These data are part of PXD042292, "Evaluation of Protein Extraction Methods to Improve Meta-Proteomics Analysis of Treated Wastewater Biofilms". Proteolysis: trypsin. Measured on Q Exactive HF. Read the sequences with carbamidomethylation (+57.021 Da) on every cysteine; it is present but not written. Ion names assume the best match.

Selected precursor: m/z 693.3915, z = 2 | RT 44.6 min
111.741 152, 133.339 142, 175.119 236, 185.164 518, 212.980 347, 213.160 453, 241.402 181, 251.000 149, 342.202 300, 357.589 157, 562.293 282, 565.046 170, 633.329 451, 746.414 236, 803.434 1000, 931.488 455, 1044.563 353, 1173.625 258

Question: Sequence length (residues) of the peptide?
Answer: Residue count: 14.

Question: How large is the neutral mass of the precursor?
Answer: M = (m/z − 1.00728) × 2 = 1384.768 Da.

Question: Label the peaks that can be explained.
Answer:
ion	m/z
y1 +R	175.119
y6	562.293
y7 +A	633.329
y8 +I	746.414
y9 +G	803.434
y10 +Q	931.488
y12 +EL	1173.625
b2 +VI	213.160
b3 +E	342.202
a2	185.164

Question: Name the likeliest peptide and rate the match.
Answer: VIELQGIAGTSAAR - 99%

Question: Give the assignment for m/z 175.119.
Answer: Ion y1 is the peak at m/z 175.119: the last residue (R), charge 1+.